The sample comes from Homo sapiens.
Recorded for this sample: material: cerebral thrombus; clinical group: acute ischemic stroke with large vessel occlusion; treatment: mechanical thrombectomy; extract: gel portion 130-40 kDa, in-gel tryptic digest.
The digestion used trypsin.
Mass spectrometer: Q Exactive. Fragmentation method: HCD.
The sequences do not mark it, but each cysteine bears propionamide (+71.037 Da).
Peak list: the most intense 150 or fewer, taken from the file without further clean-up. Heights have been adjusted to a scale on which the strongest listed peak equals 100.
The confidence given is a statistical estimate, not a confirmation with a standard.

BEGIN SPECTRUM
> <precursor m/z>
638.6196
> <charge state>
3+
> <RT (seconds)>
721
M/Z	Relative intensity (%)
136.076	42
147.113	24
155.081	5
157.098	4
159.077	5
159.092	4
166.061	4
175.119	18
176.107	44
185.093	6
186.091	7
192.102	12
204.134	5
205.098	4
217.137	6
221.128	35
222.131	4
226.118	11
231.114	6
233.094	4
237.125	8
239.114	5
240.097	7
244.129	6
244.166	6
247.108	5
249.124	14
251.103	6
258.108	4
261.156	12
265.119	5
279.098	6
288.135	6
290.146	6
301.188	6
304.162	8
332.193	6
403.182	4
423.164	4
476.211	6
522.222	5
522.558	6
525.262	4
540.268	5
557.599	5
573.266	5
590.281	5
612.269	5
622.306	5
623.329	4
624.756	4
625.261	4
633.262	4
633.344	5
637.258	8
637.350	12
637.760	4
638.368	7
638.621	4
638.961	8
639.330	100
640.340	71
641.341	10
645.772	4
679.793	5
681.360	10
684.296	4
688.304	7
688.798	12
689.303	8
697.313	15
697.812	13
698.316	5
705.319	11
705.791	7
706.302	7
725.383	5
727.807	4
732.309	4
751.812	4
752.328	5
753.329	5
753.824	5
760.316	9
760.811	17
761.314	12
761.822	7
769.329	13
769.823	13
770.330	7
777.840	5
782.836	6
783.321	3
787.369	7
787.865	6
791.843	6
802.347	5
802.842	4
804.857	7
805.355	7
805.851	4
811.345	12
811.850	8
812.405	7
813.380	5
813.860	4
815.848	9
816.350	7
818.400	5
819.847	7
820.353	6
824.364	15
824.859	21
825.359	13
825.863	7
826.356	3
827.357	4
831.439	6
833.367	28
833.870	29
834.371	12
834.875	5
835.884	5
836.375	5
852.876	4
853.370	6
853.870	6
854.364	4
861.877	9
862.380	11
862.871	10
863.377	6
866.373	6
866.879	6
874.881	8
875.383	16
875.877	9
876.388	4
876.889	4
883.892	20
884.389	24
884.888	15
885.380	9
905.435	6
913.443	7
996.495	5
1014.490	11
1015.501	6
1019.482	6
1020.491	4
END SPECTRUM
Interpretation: FTGSQPFGQGVEHATANK with a calcium ion in place of two protons (+37.947 Da); the site is not settled [0.40]; or something else [0.60]
Measured neutral mass: 1912.837 Da
Assigned peaks: 147.113 is y1, 261.156 is y2, 332.193 is y3, 697.313 is y13++, 804.857 is y15++, 833.367 is y16++, 883.892 is y17++, 249.124 is b2, 705.791 is b13++, 827.357 is b16++, 244.129 is y2-NH3, 623.329 is y6-H2O, 688.304 is y13-H2O++, 688.798 is y13-NH3++, 824.364 is y16-H2O++, 824.859 is y16-NH3++, 874.881 is y17-H2O++, 231.114 is b2-H2O, 288.135 is b3-H2O, 732.309 is b14-H2O++, 782.836 is b15-H2O++, 783.321 is b15-NH3++, 221.128 is a2, 638.621 is precursor+++, 222.131 is a2 isotope, 638.961 is precursor+++ isotope, 689.303 is y13-NH3++ isotope, 697.812 is y13++ isotope, 698.316 is y13++ 2nd isotope, 805.355 is y15++ isotope, 805.851 is y15++ 2nd isotope, 825.359 is y16-NH3++ isotope, 825.863 is y16-NH3++ 2nd isotope, 833.870 is y16++ isotope, 834.371 is y16++ 2nd isotope, 834.875 is y16++ 3rd isotope, 884.389 is y17++ isotope, 884.888 is y17++ 2nd isotope